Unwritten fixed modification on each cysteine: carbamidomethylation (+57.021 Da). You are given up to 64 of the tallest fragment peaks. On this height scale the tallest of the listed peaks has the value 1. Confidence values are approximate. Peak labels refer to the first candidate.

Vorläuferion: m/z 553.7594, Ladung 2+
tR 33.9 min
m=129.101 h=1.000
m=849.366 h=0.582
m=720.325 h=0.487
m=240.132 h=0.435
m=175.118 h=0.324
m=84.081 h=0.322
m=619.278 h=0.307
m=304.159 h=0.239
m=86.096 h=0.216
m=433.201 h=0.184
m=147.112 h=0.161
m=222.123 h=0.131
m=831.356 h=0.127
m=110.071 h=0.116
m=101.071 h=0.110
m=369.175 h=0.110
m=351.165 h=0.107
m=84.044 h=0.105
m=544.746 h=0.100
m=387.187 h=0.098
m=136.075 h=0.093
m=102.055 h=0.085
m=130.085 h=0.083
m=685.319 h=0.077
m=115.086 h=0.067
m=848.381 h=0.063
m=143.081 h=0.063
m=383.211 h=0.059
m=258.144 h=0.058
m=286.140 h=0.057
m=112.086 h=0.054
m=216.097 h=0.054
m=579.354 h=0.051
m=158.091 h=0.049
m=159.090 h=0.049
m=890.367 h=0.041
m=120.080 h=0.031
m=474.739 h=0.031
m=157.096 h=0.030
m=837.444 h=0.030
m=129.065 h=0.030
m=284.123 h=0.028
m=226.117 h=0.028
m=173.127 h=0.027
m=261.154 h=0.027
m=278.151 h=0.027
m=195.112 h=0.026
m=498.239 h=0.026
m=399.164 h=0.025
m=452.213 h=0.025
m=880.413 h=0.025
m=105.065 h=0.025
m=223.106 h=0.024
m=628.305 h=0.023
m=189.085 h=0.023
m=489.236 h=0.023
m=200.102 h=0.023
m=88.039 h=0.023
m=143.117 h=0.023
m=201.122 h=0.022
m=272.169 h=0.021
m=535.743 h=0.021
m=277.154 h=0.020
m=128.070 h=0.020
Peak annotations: 175.118 y1; 304.159 y2; 433.201 y3; 619.278 y4; 720.325 y5; 849.366 y6; 489.236 y7++; 258.144 b2; 387.187 b3; 158.091 y1-NH3; 831.356 y6-H2O; 240.132 b2-H2O; 369.175 b3-H2O; 102.055 a1; 544.746 p-H2O++; 84.044 imm(E-H2O); 84.081 imm(K-NH3); 112.086 imm(R-NH3); 159.090 imm(W)
Possible identities:
1. EKETWEER - firm
Modifications: none; Elemental formula: C47H71N13O18; Monoisotopic mass: 1105.5040 Da; Matched intensity: 54%; Bonds covered: 7 of 7; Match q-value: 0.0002; Protein's organism: Mus musculus; Neutral mass: 1105.504 Da; Stretches of unproven order: none

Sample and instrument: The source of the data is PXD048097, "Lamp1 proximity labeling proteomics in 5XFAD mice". This sample is of Mus musculus origin. Peptides were generated by digestion with trypsin. Peptides were fragmented with HCD and the spectra were recorded on Q Exactive.